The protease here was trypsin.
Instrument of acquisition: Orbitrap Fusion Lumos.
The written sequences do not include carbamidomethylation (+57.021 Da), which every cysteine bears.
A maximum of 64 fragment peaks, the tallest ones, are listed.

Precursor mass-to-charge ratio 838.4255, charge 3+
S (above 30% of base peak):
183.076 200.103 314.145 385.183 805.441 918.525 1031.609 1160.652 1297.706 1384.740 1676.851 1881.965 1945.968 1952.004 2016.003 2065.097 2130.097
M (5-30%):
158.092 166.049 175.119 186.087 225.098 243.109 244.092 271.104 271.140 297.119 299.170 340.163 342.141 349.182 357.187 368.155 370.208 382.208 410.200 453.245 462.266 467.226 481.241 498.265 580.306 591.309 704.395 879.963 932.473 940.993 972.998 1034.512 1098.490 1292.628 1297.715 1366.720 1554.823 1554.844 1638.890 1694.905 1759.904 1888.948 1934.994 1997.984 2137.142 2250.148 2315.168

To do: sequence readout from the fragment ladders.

Precursor m/z = 838.4255, charge = 3+, neutral mass = 2512.255 Da.

From a start of water plus a proton (19.018), the y ions read from the C-terminal end:
y1 175.119: +156.101 = R
y3 349.182: +174.063 = a gap consistent with S + S
y4 462.266: +113.084 = L/I
y5 591.309: +129.043 = E
y6 704.395: +113.086 = L/I
y7 805.441: +101.046 = T
y8 918.525: +113.084 = L/I
y9 1031.609: +113.084 = L/I
y10 1160.652: +129.043 = E
y11 1297.715: +137.063 = H
y12 1384.740: +87.025 = S
y14 1554.844: +170.104 = a gap, perhaps A + V, or G + L/I
y ion 2016.003: +461.159 = a stretch of undetermined residues
Interval from the last y ion to the full peptide (MH+): 497.26 = a stretch of undetermined residues

b series, reading in from the N-terminus, initial value a proton (1.007):
b2 200.103: +199.096 = a gap, perhaps A + Q
b3 314.145: +114.042 = N
b4 385.183: +71.038 = A
b5 498.265: +113.082 = L/I

That gives <gap 199.096>NAL<gap 461.159><gap 170.104>SHELLTLEL<gap 174.063>R; these steps do not settle the rest. L stands for leucine or isoleucine, which have the same mass.

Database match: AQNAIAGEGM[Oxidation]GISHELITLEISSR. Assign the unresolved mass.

- AQ: calculated 199.096, observed 199.096
- AGEGM[Oxidation]: calculated 461.158, observed 461.159
- GI: calculated 170.106, observed 170.104
- SS: calculated 174.064, observed 174.063
Peptide mass: 2512.259 Da (calculated).

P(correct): 99%
Fragment matches:
1952.004,y19-CH4SO+
2016.003,y19+
1384.740,y12+
805.441,y7+
200.103,b2+
1160.652,y10+
314.145,b3+
385.183,b4+
918.525,y8+
1031.609,y9+
2065.097,y20-CH4SO+
183.076,b2-NH3+
462.266,y4+
591.309,y5+
1694.905,y16-CH4SO+
297.119,b3-NH3+
299.170,internal-NAI
186.087,internal-NA
704.395,y6+
349.182,y3+
368.155,b4-NH3+
1554.844,y14+
158.092,y1-NH3+
1997.984,y19-H2O+
175.119,y1+
1297.715,y11+
498.265,b5+
243.109,internal-QN
481.241,b5-NH3+
357.187,a4+
879.963,y16++
225.098,internal-SH
244.092,internal-GEG
370.208,internal-NAIA
467.226,internal-ISHE
1366.720,y12-H2O+